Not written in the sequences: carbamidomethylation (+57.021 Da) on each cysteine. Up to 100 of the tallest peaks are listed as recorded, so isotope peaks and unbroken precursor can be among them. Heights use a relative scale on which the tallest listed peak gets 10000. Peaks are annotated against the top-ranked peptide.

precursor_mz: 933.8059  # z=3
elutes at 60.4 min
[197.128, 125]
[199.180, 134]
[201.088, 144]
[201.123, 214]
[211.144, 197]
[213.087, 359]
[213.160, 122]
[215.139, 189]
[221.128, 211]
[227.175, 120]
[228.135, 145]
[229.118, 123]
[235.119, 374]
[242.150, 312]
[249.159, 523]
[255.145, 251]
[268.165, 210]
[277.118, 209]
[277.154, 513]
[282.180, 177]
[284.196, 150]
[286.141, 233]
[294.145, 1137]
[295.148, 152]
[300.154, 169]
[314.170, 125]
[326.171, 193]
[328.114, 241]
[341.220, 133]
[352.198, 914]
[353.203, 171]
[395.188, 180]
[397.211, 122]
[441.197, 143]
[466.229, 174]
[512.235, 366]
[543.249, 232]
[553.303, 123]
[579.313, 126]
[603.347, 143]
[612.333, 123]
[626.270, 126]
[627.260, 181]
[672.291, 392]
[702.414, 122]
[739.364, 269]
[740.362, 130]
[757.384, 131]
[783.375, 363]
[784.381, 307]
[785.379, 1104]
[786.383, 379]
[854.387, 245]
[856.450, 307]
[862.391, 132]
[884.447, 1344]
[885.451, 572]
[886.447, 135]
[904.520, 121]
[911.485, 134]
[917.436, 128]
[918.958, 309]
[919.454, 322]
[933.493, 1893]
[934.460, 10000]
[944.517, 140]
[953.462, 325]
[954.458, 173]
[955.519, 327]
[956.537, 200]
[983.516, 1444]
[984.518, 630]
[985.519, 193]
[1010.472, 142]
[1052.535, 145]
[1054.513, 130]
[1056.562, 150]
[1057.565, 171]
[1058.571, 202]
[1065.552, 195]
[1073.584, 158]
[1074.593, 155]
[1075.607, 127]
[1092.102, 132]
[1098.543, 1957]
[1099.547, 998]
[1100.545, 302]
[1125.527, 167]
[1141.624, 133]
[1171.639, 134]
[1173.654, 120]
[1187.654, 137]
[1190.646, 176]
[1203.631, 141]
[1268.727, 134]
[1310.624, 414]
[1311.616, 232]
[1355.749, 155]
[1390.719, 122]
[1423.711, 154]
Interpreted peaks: [(294.145, "y2"), (395.188, "y3"), (466.229, "y4"), (579.313, "y5"), (1190.646, "y11"), (543.249, "b5"), (672.291, "b6"), (785.379, "b7"), (884.447, "b8"), (983.516, "b9"), (1098.543, "b10"), (1310.624, "b12"), (1423.711, "b13"), (918.958, "b17 2+"), (1054.513, "b20 2+"), (277.118, "y2-NH3"), (739.364, "b14-NH3 2+"), (757.384, "a7"), (856.450, "a8"), (955.519, "a9"), (199.180, "internal LL-CO"), (201.123, "internal DL-CO"), (213.087, "internal DP"), (213.160, "internal LV"), (227.175, "internal LL"), (228.135, "internal NL"), (229.118, "internal DL"), (284.196, "internal GLL"), (286.141, "internal DGL"), (300.154, "internal DLA"), (314.170, "internal VVD"), (326.171, "internal PDL"), (328.114, "internal DPD"), (397.211, "internal PDLA"), (441.197, "internal DPDL"), (512.235, "internal PDLAD"), (295.148, "y2 isotope"), (786.383, "b7 isotope"), (885.451, "b8 isotope"), (886.447, "b8 2nd isotope"), (919.454, "b17 2+ isotope"), (984.518, "b9 isotope"), (985.519, "b9 2nd isotope"), (1099.547, "b10 isotope"), (1100.545, "b10 2nd isotope"), (1311.616, "b12 isotope")]
Possible identities:
  VRGDDELVVDPDLADNLVDGLLATFQ	firm, 99%
Calculated mass: 2798.3974 Da | Intensity explained: 44% | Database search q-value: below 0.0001 | Measured neutral mass: 2798.396 Da | Stretches of unproven order: V1-D5, P11-D12, A14-D15, N16-L17, V18-G20, F25-Q26

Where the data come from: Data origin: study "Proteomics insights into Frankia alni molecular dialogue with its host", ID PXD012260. This sample is of Frankia alni ACN14a origin. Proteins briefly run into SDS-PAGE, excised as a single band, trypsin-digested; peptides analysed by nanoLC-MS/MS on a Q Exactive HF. The digesting enzyme was trypsin.